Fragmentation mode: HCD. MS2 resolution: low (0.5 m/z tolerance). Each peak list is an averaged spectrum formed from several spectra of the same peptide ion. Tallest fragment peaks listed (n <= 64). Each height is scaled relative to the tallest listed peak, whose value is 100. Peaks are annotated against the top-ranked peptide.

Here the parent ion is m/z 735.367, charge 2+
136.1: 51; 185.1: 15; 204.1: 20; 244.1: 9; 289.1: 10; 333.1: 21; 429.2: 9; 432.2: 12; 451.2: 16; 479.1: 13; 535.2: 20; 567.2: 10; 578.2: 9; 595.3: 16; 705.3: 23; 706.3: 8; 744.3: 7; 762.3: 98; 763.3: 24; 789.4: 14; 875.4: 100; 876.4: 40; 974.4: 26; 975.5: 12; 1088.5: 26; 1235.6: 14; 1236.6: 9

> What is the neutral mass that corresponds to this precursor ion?
Result 1468.719 Da; calc: (m/z − 1.00728) × 2.

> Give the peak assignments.
204.1 → y(2)
333.1 → y(3)
535.2 → y(5)
705.3 → y(7)
762.3 → y(8)
875.4 → y(9)
974.4 → y(10)
1088.5 → y(11)
1235.6 → y(12)
595.3 → b(5)
744.3 → y(8)-H2O
429.2 → y(9)-H2O++
479.1 → b(4)-NH3
578.2 → b(5)-NH3
567.2 → a(5)
706.3 → y(7) isotope
763.3 → y(8) isotope
876.4 → y(9) isotope
975.5 → y(10) isotope
1236.6 → y(12) isotope

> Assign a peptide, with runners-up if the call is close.
YAFNVLGGLDSEGK, high, 99%

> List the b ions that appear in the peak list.
b5.

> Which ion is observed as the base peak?
For m/z 875.4, the assignment is y(9): the last 9 residues (LGGLDSEGK), charge 1+.

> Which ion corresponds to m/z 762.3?
What appears at m/z 762.3 is y(8), namely the last 8 residues (GGLDSEGK), charge 1+.

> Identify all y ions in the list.
y2, y3, y5, y7, y8, y9, y10, y11 and y12.